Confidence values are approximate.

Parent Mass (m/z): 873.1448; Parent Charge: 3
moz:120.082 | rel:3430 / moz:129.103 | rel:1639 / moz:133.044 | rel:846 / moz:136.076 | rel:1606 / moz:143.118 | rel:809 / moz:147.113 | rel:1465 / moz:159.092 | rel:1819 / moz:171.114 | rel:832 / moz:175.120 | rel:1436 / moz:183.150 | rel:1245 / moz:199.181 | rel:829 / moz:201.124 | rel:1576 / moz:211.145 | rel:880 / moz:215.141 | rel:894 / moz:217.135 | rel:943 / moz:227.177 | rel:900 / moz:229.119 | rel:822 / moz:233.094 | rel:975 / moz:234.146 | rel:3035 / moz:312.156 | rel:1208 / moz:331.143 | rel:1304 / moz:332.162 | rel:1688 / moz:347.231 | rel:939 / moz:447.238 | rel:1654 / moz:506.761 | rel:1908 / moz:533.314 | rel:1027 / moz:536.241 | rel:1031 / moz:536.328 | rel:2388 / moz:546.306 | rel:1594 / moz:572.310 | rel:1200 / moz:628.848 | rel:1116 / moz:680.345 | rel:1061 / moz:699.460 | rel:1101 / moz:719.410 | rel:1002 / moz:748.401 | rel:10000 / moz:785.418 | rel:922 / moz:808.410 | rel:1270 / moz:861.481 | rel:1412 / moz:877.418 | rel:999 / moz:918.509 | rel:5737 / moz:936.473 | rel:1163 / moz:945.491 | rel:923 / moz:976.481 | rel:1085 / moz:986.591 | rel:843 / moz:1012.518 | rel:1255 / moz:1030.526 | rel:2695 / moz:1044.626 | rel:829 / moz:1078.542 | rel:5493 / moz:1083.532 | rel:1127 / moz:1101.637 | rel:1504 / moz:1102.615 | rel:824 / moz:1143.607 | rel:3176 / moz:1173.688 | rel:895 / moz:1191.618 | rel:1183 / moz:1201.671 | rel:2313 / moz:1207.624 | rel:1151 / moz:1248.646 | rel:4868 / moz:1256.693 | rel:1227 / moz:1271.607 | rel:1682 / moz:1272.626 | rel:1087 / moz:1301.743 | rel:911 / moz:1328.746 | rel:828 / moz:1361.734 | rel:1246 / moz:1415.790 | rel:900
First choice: FPPTAATVSSALLLGIC(+57.02)GLPDTIFR [confident]
Modified residues: carbamidomethylation on C17
Elemental formula: C120H193N29O34S
Calculated mass: 2616.3985 Da
Error: +5.4 ppm
Explained intensity: 54%
Measured neutral mass: 2616.413 Da
Order taken from the database: F1-V8, S9-A11, P20-D21, T22-F24
Fragment matches: 120.082 (imm. F); 133.044 (imm. C(cam)); 143.118 (int LG-CO); 171.114 (int LG); 175.120 (y1); 183.150 (int LP-CO); 199.181 (int LL-CO); 201.124 (int TV); 211.145 (int LP); 215.141 (int TI); 217.135 (a2); 227.177 (int LL); 331.143 (int GIC(+57.02)); 536.328 (y4); 748.401 (y6); 785.418 (b8); 861.481 (y7); 918.509 (y8); 1012.518 (b11-H2O); 1030.526 (b11); 1078.542 (y9); 1143.607 (b12); 1191.618 (y10); 1248.646 (y11); 1256.693 (b13); 1361.734 (y12)

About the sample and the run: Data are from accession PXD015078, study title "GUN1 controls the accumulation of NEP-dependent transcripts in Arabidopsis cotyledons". The sample analysed here came from Arabidopsis thaliana. Conditions of this sample: strain: Col-0; genotype: wild type; material: seedlings (cotyledons); treatment: lincomycin; time: 6 days after sowing; extract: soluble protein fraction. Digestion of the proteins employed trypsin. MS used: Q Exactive.